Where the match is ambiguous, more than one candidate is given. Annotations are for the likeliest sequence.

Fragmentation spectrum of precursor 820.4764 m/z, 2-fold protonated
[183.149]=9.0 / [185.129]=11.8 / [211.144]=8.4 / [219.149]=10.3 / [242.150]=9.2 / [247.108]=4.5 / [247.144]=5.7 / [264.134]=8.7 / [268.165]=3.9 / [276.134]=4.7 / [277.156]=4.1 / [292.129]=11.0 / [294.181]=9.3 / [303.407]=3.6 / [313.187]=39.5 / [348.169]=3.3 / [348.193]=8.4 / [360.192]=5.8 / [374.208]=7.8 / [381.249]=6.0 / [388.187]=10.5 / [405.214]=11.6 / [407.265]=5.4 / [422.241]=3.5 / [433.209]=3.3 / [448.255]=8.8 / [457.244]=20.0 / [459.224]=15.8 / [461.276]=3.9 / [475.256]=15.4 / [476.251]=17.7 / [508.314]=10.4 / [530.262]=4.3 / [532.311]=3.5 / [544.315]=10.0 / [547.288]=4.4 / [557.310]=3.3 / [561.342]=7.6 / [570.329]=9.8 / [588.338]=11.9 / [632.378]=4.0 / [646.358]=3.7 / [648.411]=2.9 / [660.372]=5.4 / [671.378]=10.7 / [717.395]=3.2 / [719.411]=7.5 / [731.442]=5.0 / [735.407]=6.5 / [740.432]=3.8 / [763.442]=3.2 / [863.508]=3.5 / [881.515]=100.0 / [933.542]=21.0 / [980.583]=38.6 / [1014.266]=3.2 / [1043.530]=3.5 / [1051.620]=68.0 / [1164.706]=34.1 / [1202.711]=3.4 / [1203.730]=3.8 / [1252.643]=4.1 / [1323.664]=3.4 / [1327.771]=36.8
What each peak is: 183.149 (internal PI-CO) | 185.129 (b(2)) | 211.144 (internal PI) | 242.150 (internal LQ) | 264.134 (internal QY-CO) | 268.165 (internal AVP) | 277.156 (y(2)-NH3) | 292.129 (internal QY) | 294.181 (y(2)) | 313.187 (b(3)) | 348.193 (internal YLA) | 374.208 (internal PIY) | 381.249 (internal LAVP) | 405.214 (internal LQY) | 407.265 (y(3)) | 448.255 (a(4)) | 459.224 (b(4)-NH3) | 475.256 (internal PIYT) | 476.251 (b(4)) | 508.314 (y(4)) | 588.338 (internal PIYTI) | 632.378 (a(6)) | 660.372 (b(6)) | 671.378 (y(5)) | 719.411 (y(12)-H2O^2+) | 735.407 (internal PIYTIF) | 863.508 (y(7)-H2O) | 881.515 (y(7)) | 980.583 (y(8)) | 1051.620 (y(9)) | 1164.706 (y(10)) | 1327.771 (y(11))
Putative IDs: {"ALQYLAVPIYTIFK": 0.99}
Mods: none | Formula: C82H126N16O19 | Monoisotopic mass: 1638.9385 Da | Cleavages seen: 10 of 13 | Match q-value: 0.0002 | From protein: GDP-mannose transporter 1 (VRG4, P40107) | Protein positions: 105-118 | Species: Saccharomyces cerevisiae

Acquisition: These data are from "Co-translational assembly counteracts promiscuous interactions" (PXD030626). Organism(s): Saccharomyces cerevisiae. Proteins were subjected to digestion with trypsin. The experiment used Orbitrap Fusion Lumos as its mass spectrometer. The software merged each recognised isotope cluster into one peak at charge 1.